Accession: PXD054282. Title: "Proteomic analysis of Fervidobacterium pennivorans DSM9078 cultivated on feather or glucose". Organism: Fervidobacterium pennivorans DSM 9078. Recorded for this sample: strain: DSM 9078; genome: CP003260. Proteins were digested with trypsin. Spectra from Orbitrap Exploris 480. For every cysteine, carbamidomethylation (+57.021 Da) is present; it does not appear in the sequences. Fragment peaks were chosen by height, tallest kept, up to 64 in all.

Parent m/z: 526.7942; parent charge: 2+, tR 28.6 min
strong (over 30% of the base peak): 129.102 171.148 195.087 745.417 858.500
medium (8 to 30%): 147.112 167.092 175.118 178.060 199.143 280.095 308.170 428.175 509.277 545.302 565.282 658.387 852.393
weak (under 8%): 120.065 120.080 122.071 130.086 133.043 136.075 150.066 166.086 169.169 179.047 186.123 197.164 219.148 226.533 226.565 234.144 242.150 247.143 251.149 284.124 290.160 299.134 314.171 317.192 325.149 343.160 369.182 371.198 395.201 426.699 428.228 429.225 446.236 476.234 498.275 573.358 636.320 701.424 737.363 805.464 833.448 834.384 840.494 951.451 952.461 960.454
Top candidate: GHLSLVEAAR (confident, 99%)
Modified residues: none
Molecular formula: C45H77N15O14
Calculated monoisotopic mass: 1051.5774 Da
Bond coverage: 7 of 9
Source protein: Pantothenate synthetase (panC, H9UED8)
Precursor neutral mass: 1051.574 Da
Residues whose order the peaks leave open: G1-H2
Interpreted peaks: y1 175.118 | y3 317.192 | y4 446.236 | y5 545.302 | y6 658.387 | y7 745.417 | y8 858.500 | b2 195.087 | b3 308.170 | b4 395.201 | y4-H2O 428.228 | y8-H2O 840.494 | b3-H2O 290.160 | a2 167.092 | internal-HL 251.149